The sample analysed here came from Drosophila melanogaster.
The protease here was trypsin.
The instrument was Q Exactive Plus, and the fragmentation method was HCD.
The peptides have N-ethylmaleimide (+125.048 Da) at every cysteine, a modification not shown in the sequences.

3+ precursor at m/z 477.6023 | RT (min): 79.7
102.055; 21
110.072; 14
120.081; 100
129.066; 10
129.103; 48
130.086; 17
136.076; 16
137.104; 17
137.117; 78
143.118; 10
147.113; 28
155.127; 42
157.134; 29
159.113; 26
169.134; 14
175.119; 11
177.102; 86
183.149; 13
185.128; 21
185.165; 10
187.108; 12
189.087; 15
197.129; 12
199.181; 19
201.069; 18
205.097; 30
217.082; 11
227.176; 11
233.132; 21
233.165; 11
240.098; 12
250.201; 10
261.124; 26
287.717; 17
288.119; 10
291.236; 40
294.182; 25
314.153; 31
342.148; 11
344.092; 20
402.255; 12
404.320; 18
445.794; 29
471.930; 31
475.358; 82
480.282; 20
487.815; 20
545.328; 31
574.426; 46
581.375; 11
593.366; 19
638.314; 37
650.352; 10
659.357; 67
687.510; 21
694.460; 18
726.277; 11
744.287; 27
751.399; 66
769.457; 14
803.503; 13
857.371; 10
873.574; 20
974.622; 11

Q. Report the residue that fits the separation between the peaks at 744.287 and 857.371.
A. Taking the difference yields 113.084, in agreement with leucine or isoleucine (L/I), residue mass 113.084.

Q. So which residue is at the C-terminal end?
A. Lysine (K).

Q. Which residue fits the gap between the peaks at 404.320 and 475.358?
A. The difference is 71.038, which corresponds to alanine (A), residue mass 71.037.

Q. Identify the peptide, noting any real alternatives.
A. LCDTGELVAIK[Label:13C(6)15N(2)]K[Label:13C(6)15N(2)] (0.99)

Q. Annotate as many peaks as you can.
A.
| m/z | ion |
|---|---|
| 475.358 | y4 |
| 137.117 | y1-H2O |
| 659.357 | y11²⁺ |
| 574.426 | y5 |
| 155.127 | y1 |
| 291.236 | y2 |
| 471.930 | p-NH3³⁺ |
| 314.153 | a2 |
| 545.328 | y10²⁺ |
| 744.287 | b6 |
| 102.055 | imm. E |
| 687.510 | y6 |
| 873.574 | y8 |
| 487.815 | y9²⁺ |
| 404.320 | y3 |
| 287.717 | y5²⁺ |
| 974.622 | y9 |
| 726.277 | b6-H2O |
| 342.148 | b2 |
| 857.371 | b7 |
| 288.119 | int(TGE) |
| 650.352 | y11-H2O²⁺ |

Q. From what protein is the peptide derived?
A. Protein kinase shaggy (sgg, P18431), residues 73 to 84 (shared; other genes: 2).

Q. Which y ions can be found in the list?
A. y1, y2, y3, y4, y5, y6, y8, y9, y10 and y11.